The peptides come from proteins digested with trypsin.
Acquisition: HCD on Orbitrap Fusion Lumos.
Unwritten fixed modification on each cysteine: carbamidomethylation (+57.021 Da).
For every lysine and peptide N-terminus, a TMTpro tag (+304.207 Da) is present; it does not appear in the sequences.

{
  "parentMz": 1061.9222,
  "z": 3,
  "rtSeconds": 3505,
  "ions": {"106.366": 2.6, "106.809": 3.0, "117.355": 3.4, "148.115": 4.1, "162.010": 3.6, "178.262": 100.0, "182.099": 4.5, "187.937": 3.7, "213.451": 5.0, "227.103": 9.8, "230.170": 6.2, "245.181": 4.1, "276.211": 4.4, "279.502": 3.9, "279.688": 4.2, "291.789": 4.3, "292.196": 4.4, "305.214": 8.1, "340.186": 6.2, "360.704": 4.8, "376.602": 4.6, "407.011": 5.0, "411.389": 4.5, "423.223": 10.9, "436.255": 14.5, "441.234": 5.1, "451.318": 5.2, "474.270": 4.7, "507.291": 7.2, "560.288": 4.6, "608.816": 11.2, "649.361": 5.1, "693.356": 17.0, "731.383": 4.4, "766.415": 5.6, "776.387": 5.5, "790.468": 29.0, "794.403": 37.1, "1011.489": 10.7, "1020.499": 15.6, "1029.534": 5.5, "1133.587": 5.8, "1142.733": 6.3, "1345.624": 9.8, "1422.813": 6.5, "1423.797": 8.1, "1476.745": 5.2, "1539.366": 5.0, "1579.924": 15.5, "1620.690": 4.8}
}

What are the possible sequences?
MAGETPELTLEQPPQDASTKK
Confidence: 0.99

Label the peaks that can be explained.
{"y1+": 451.318, "y5+": 1142.733, "y9+": 1579.924, "y9++": 790.468, "b1+": 436.255, "b2+": 507.291, "b4+": 693.356, "b5+": 794.403, "b7+": 1020.499, "b8+": 1133.587, "b11+": 1476.745, "b5-H2O+": 776.387, "int. PEL": 340.186, "int. TPEL": 441.234, "whole tag": 305.214}

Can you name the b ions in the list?
b1, b2, b4, b5, b7, b8 and b11.

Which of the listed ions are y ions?
y1, y5 and y9.

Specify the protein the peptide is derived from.
Apoptosis regulator BAX (Bax, Q07813), residues 38 to 58 (other genes whose proteins hold it: 1).

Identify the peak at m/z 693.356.
m/z 693.356 is identified as b4+, representing the first 4 residues (MAGE), charge 1+.